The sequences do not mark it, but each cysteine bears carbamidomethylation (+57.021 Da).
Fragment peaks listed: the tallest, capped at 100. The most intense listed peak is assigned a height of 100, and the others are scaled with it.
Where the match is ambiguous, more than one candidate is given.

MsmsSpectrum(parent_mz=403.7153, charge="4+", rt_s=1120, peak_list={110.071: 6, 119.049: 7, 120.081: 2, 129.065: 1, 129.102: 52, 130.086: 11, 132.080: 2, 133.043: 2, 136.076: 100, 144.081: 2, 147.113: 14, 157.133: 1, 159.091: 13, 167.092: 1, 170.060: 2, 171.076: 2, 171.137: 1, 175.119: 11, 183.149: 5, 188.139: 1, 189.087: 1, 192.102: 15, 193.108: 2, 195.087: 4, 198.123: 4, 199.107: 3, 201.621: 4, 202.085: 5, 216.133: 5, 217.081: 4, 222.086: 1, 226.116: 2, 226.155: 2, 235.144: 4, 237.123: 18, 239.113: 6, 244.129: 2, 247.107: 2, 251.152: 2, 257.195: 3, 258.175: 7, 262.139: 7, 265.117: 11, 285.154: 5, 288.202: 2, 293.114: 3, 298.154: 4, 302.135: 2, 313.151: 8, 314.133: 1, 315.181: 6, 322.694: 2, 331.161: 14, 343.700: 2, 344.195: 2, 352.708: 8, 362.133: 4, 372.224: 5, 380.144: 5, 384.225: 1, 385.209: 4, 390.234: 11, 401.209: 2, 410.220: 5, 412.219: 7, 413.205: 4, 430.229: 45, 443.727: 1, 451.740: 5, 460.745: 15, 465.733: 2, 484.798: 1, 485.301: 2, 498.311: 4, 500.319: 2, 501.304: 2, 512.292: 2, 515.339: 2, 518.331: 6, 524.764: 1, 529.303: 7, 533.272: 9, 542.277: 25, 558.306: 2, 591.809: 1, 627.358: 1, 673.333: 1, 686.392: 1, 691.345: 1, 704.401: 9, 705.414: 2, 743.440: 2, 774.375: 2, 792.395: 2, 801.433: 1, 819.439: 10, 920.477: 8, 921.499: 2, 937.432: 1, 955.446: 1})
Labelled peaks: y1 +K (147.113) | y2 +D (262.139) | y3 +K (390.234) | y4 +K (518.331) | y5 +W (704.401) | y5^2 (352.708) | y6 +D (819.439) | y6^2 (410.220) | y7 +T (920.477) | y7^2 (460.745) | y8^2 +Y (542.277) | y9^2 +V (591.809) | b2 +KS (216.133) | b3 +D (331.161) | b4 +V (430.229) | b5 +V (529.303) | y1-H2O (129.102) | y1-NH3 (130.086) | y2-H2O (244.129) | y3-H2O (372.224) | y4-H2O (500.319) | y4-NH3 (501.304) | y4-NH3^2 (251.152) | y5-H2O (686.392) | y5-H2O^2 (343.700) | y5-NH3^2 (344.195) | y6-H2O (801.433) | y7-H2O^2 (451.740) | y8-H2O^2 (533.272) | b2-H2O (198.123) | b2-NH3 (199.107) | b3-H2O (313.151) | b3-NH3 (314.133) | b4-H2O (412.219) | b4-NH3 (413.205) | a2 (188.139) | internal TD-CO (189.087) | internal TD (217.081) | internal YT-CO (237.123) | internal YT-H2O (247.107) | internal KK (257.195) | internal YT (265.117) | internal SDV (302.135) | internal WK (315.181) | internal YTD-H2O (362.133) | internal YTD (380.144) | internal DWKK (558.306) | immonium Y (136.076) | immonium W (159.091)
Top hit: KSDVVYTDWKKDK
Assignment confidence: 99%
Next best: none close
PTMs: none
Calculated mass: 1610.8304 Da
Share of listed intensity explained: 76%
Backbone bonds with an ion: 11 of 12
Species: Homo sapiens
Neutral mass: 1610.832 Da
Stretches of unproven order: K1-S2

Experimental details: The biological material was derived from Homo sapiens. Experimental condition: material: urine; clinical group: healthy; extract: protein fraction (ultrafiltration retentate, digested); fraction: fraction 7-9; method: LC-MS/MS, Q Exactive. Fragmentation used: HCD.